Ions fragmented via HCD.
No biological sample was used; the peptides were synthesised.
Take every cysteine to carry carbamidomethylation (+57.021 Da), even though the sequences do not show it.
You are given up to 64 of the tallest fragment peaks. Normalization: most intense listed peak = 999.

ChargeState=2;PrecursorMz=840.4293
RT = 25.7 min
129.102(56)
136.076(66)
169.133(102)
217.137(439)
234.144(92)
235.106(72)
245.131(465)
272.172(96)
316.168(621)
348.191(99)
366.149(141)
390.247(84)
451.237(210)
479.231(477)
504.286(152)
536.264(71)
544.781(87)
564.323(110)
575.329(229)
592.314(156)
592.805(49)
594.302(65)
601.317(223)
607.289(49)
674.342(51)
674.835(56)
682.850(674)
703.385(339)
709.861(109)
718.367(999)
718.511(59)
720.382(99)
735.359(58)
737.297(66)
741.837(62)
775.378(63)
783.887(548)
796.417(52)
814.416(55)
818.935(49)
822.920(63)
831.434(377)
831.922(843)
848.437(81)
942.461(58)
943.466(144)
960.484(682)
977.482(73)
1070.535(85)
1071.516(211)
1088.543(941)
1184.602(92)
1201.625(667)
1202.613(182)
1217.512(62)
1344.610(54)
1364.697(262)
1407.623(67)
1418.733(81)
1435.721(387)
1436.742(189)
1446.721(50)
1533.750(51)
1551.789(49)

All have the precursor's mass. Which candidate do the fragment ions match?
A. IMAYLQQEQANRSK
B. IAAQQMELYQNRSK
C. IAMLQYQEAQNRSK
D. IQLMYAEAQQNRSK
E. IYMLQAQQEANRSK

The peptide is IMAYLQQEQANRSK (A). Matches (b and y ions) = 24 for A, 6 for B, 14 for C, 9 for D and 10 for E.

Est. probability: 99%
Fragment assignments:
m/z 234.14: y2
m/z 390.25: y3
m/z 504.29: y4
m/z 575.33: y5
m/z 703.39: y6
m/z 960.48: y8
m/z 1088.54: y9
m/z 544.78: y9 2+
m/z 1201.63: y10
m/z 601.32: y10 2+
m/z 1364.70: y11
m/z 682.85: y11 2+
m/z 1435.72: y12
m/z 718.37: y12 2+
m/z 783.89: y13 2+
m/z 245.13: b2
m/z 316.17: b3
m/z 479.23: b4
m/z 592.31: b5
m/z 720.38: b6
m/z 848.44: b7
m/z 977.48: b8
m/z 1446.72: b12
m/z 1533.75: b13
m/z 129.10: y1-H2O
m/z 814.42: y7-H2O
m/z 942.46: y8-H2O
m/z 943.47: y8-NH3
m/z 1070.54: y9-H2O
m/z 1071.52: y9-NH3
m/z 536.26: y9-NH3 2+
m/z 1184.60: y10-NH3
m/z 592.81: y10-NH3 2+
m/z 674.34: y11-NH3 2+
m/z 709.86: y12-NH3 2+
m/z 775.38: y13-NH3 2+
m/z 217.14: a2
m/z 451.24: a4
m/z 564.32: a5
m/z 831.43: p-H2O 2+
m/z 831.92: p-NH3 2+
m/z 235.11: internal-AY
m/z 348.19: internal-AYL
m/z 366.15: internal-MAY
m/z 136.08: Y immonium